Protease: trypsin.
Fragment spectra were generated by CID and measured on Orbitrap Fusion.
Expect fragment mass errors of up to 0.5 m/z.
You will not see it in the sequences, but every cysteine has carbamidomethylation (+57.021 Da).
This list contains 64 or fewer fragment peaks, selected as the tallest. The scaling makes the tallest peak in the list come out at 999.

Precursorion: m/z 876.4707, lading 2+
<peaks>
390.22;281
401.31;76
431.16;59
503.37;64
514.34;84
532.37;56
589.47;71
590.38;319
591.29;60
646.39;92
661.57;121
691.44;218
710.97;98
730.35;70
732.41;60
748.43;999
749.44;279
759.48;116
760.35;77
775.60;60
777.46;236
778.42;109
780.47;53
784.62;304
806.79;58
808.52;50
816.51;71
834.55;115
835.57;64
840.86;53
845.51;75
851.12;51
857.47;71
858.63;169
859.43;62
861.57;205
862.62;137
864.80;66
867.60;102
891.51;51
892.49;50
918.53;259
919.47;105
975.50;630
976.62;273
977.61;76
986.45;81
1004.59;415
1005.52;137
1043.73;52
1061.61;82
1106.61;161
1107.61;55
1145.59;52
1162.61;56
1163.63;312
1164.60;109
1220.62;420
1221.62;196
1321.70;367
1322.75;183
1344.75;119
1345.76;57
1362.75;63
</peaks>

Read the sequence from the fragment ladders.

Since the precursor at m/z 876.4707 has charge 2+, its neutral mass is 1750.927 Da.

With water plus a proton (19.018) as the starting point, the y ladder from the C-terminus reads:
y? 390.22: +371.20 = a gap of unknown composition
y? 503.37: +113.15 = L/I
y? 590.38: +87.01 = S
y? 691.44: +101.06 = T
y? 748.43: +56.99 = G
y? 861.57: +113.14 = L/I
y? 918.53: +56.96 = G
y? 975.50: +56.97 = G
y? 1106.61: +131.11 = M
y? 1163.63: +57.02 = G
y? 1220.62: +56.99 = G
y? 1321.70: +101.08 = T
MH+ exceeds the last y ion by 430.23, corresponding to a gap of unknown composition

Beginning at a proton (1.007), read the b ions from the N-terminus:
b? 431.16: +430.15 = a gap of unknown composition
b? 532.37: +101.21 = T
b? 589.47: +57.10 = G
b? 646.39: +56.92 = G
b? 777.46: +131.07 = M
b? 834.55: +57.09 = G
b? 891.51: +56.96 = G
b? 1004.59: +113.08 = L/I
b? 1061.61: +57.02 = G
b? 1162.61: +101.00 = T
b? 1362.75: +200.14 = maybe A + E, or L/I + S, or T + V; order not shown
From the final b ion to the whole peptide (MH+ minus water): 371.17 = a gap of unknown composition

So far the sequence reads {430.15}TGGMGGLGTSL{371.20}, with masses in place of the unread parts. Leu and Ile weigh the same, so both are written L.

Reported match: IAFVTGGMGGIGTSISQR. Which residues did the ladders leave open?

IAFV accounts for the 430.15 gap (calc. 430.258).
SQR accounts for the 371.20 gap (calc. 371.192).
Its calculated mass is 1750.904 Da, and the precursor gives 1750.927.

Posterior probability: 0.99
Fragment assignments: 390.22 (y3), 431.16 (b4), 503.37 (y4), 514.34 (b5-18), 532.37 (b5), 589.47 (b6), 590.38 (y5), 591.29 (y5 isotope), 646.39 (b7), 661.57 (y14^2), 691.44 (y6), 710.97 (y15^2), 730.35 (y7-18), 748.43 (y7), 759.48 (b8-18), 777.46 (b8), 778.42 (b8 isotope), 784.62 (y16^2), 816.51 (b9-18), 834.55 (b9), 835.57 (b9 isotope), 861.57 (y8), 862.62 (y8 isotope), 867.60 (p-18^2), 891.51 (b10), 918.53 (y9), 919.47 (y9 isotope), 975.50 (y10), 976.62 (y10 isotope), 1004.59 (b11), 1005.52 (b11 isotope), 1061.61 (b12), 1106.61 (y11), 1107.61 (y11 isotope), 1162.61 (b13), 1163.63 (y12), 1164.60 (y12 isotope), 1220.62 (y13), 1221.62 (y13 isotope), 1321.70 (y14), 1322.75 (y14 isotope), 1344.75 (b15-18), 1362.75 (b15)